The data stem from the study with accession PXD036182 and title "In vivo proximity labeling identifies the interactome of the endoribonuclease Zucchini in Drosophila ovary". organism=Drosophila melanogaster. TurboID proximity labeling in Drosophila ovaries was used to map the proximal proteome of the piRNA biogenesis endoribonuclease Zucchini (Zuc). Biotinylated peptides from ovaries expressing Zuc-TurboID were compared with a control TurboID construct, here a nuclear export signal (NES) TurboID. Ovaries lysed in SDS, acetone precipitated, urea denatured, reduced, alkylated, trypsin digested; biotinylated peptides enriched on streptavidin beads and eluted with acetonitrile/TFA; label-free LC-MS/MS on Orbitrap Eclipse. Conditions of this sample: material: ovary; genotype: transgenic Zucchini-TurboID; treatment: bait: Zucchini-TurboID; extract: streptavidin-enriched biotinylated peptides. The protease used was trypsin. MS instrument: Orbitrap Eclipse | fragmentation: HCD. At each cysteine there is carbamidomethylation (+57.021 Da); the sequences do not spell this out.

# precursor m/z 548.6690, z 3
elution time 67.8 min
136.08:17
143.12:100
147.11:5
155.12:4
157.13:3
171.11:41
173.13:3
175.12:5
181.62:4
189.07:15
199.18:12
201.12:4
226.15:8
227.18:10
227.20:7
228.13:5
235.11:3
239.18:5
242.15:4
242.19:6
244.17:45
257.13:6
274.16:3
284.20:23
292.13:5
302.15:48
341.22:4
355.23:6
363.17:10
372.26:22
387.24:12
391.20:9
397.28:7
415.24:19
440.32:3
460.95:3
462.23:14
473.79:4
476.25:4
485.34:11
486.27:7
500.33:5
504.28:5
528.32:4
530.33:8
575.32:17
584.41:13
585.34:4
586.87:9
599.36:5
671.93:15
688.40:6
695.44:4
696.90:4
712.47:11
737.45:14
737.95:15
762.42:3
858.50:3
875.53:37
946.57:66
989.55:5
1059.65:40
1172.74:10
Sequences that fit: {"AVMGLLIAYQVLKPK": "confident"}
Mods: none
Theoretical neutral mass: 1642.9844 Da
Intensity explained: 86%
Bond coverage: 12 of 14
From protein: Neb-cGP, isoform A (Neb-cGP, Q9W2U8)
Residues: 32-46
Taxon: Drosophila melanogaster
Ions assigned:
147.11: y(1)
244.17: y(2)
372.26: y(3)
485.34: y(4)
584.41: y(5)
712.47: y(6)
875.53: y(7)
946.57: y(8)
473.79: y(8)++
1059.65: y(9)
530.33: y(9)++
1172.74: y(10)
586.87: y(10)++
671.93: y(12)++
737.45: y(13)++
171.11: b(2)
302.15: b(3)
585.34: b(6)
226.15: y(2)-H2O
355.23: y(3)-NH3
284.20: y(5)-NH3++
695.44: y(6)-NH3
858.50: y(7)-NH3
143.12: a(2)
274.16: a(3)
189.07: internal-MG
199.18: internal-LL-CO
227.18: internal-LL
228.13: internal-QV
235.11: internal-AY
242.19: internal-LK
292.13: internal-YQ
341.22: internal-QVL
363.17: internal-AYQ
391.20: internal-YQV
397.28: internal-GLLI
415.24: internal-MGLL
462.23: internal-AYQV
476.25: internal-IAYQ
504.28: internal-YQVL
136.08: immonium Y
737.95: y(13)++ isotope